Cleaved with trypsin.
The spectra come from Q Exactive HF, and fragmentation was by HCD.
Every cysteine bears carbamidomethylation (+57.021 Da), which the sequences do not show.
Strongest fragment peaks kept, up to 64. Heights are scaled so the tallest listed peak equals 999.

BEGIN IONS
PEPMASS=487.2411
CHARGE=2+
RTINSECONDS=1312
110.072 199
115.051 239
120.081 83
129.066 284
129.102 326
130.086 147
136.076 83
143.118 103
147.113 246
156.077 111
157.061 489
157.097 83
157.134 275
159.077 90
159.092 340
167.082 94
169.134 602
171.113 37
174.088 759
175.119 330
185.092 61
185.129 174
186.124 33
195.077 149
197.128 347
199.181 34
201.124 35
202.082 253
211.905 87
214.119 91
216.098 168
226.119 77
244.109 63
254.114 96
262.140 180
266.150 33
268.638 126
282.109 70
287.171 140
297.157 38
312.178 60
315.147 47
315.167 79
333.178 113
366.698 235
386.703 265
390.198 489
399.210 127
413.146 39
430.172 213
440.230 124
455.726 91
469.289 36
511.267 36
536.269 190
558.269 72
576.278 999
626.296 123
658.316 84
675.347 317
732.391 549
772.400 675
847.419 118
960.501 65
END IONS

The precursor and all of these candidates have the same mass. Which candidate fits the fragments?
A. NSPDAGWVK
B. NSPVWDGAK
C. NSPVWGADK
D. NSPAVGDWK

Best fit: C

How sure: confident, 99%
Fragment matches:
mz,ion
576.278,y5
174.088,a2
772.400,y7
169.134,int. PV-CO
390.198,y4
197.128,int. PV
159.092,imm(W)
129.102,y1-H2O
675.347,y6
129.066,int. GA
386.703,y7++
202.082,b2
147.113,y1
430.172,int. WGAD
262.140,y2
130.086,y1-NH3
440.230,int. PVWG
626.296,int. PVWGAD
333.178,y3
167.082,int. SP-H2O
658.316,y6-NH3
157.097,int. SP-CO
315.167,y3-H2O
558.269,y5-H2O
282.109,b3-NH3
244.109,int. WG
185.092,int. SP
315.147,int. WGA
511.267,int. PVWGA